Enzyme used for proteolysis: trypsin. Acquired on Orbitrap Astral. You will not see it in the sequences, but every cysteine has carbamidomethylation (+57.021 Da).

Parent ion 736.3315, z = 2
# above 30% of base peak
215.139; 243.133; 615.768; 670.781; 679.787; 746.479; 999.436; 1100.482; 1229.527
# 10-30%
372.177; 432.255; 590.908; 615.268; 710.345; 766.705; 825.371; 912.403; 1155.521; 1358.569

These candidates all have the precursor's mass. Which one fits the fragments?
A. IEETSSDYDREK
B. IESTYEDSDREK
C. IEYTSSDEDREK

A. Matches (b and y ions) = 12 for A, 6 for B and 6 for C.

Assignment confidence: 0.99
Annotated peaks:
- 215.139: a2
- 243.133: b2
- 372.177: b3
- 432.255: y3
- 615.268: y10²⁺
- 670.781: y11-H2O²⁺
- 679.787: y11²⁺
- 710.345: y5
- 825.371: y6
- 912.403: y7
- 999.436: y8
- 1100.482: y9
- 1229.527: y10
- 1358.569: y11